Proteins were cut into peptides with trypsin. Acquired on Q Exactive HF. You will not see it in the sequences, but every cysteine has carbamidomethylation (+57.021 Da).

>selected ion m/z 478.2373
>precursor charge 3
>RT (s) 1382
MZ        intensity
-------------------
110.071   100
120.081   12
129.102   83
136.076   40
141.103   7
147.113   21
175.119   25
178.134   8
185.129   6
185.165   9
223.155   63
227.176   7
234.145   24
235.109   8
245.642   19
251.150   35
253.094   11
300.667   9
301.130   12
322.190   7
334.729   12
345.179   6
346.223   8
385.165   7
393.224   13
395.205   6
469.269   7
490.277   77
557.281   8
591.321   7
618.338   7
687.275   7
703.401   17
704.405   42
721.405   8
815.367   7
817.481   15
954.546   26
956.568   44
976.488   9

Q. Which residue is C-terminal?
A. Arginine, written R.

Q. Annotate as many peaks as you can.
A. 175.119 y1+ +R; 322.190 y2+ +F; 393.224 y3+ +A; 490.277 y4+ +P; 245.642 y4++; 618.338 y5+ +Q; 976.488 y8+ +DDK; 557.281 y9++ +H; 687.275 b6+; 815.367 b7+ +K; 129.102 a2+; 253.094 internal HD; 301.130 internal YH; 110.071 imm H; 120.081 imm F; 136.076 imm Y

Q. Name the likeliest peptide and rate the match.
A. GVYHDDKQPAFR
Est. probability: 99%

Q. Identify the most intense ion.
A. m/z 110.071, ion imm H, the immonium ion of histidine.